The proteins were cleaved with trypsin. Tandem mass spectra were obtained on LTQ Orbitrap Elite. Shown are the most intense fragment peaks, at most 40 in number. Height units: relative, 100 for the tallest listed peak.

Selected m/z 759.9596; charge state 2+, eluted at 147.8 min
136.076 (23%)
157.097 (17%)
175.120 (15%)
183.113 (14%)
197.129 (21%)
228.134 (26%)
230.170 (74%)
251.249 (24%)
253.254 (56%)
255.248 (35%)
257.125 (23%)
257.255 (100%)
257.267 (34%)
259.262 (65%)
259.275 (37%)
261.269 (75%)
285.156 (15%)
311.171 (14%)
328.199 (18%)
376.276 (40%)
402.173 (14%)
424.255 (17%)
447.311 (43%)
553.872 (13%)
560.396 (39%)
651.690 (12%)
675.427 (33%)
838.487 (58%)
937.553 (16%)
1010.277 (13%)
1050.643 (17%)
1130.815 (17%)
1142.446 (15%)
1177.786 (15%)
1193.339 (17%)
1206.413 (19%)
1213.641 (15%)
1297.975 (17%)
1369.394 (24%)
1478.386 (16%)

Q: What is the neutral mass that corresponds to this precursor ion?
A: Taking the proton mass 1.00728 off the m/z and then multiplying by 2 gives 1517.905 Da.

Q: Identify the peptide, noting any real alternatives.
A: GAVGALLVYDIAK[TMT6plex] 99%

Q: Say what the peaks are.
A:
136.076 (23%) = imm. Y
157.097 (17%) = unassigned
175.120 (15%) = unassigned
183.113 (14%) = unassigned
197.129 (21%) = unassigned
228.134 (26%) = b3
230.170 (74%) = cleaved tag
251.249 (24%) = unassigned
253.254 (56%) = unassigned
255.248 (35%) = unassigned
257.125 (23%) = unassigned
257.255 (100%) = unassigned
257.267 (34%) = unassigned
259.262 (65%) = unassigned
259.275 (37%) = unassigned
261.269 (75%) = unassigned
285.156 (15%) = b4
311.171 (14%) = unassigned
328.199 (18%) = unassigned
376.276 (40%) = y1
402.173 (14%) = unassigned
424.255 (17%) = unassigned
447.311 (43%) = y2
553.872 (13%) = unassigned
560.396 (39%) = y3
651.690 (12%) = unassigned
675.427 (33%) = y4
838.487 (58%) = y5
937.553 (16%) = y6
1010.277 (13%) = unassigned
1050.643 (17%) = y7
1130.815 (17%) = unassigned
1142.446 (15%) = unassigned
1177.786 (15%) = unassigned
1193.339 (17%) = unassigned
1206.413 (19%) = unassigned
1213.641 (15%) = unassigned
1297.975 (17%) = unassigned
1369.394 (24%) = unassigned
1478.386 (16%) = unassigned

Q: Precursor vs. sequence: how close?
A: By calculation the m/z is 759.9583, which means an error of +1.7 ppm.